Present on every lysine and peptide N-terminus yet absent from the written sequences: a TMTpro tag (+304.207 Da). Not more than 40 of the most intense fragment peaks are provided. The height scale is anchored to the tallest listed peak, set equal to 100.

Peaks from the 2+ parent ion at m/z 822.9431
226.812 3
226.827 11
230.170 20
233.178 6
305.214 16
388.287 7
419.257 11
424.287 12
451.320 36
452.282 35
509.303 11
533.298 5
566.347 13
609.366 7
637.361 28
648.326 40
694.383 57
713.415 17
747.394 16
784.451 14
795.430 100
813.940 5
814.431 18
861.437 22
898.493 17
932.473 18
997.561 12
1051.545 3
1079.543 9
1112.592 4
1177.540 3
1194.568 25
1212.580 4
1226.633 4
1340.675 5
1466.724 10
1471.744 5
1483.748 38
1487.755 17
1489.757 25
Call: NNDVNAFDK
Match confidence: 99%
Molecular formula: C59[13C]14H115N15[15N]4O23
Intensity explained: 43%
Cleavages seen: 8 of 8
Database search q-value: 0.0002
Observed mass: 1643.872 Da
Fragment assignments:
226.812 3 n/a
226.827 11 n/a
230.170 20 n/a
233.178 6 n/a
305.214 16 tag ion
388.287 7 n/a
419.257 11 b1
424.287 12 n/a
451.320 36 y1
452.282 35 n/a
509.303 11 n/a
533.298 5 b2
566.347 13 y2
609.366 7 n/a
637.361 28 n/a
648.326 40 b3
694.383 57 n/a
713.415 17 y3
747.394 16 b4
784.451 14 y4
795.430 100 n/a
813.940 5 parent-H2O^2
814.431 18 parent-NH3^2
861.437 22 b5
898.493 17 y5
932.473 18 b6
997.561 12 y6
1051.545 3 a7
1079.543 9 b7
1112.592 4 y7
1177.540 3 b8-NH3
1194.568 25 b8
1212.580 4 n/a
1226.633 4 y8
1340.675 5 n/a
1466.724 10 n/a
1471.744 5 n/a
1483.748 38 n/a
1487.755 17 n/a
1489.757 25 n/a

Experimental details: Peptides were produced with trypsin as the protease. MS used: Orbitrap Fusion Lumos.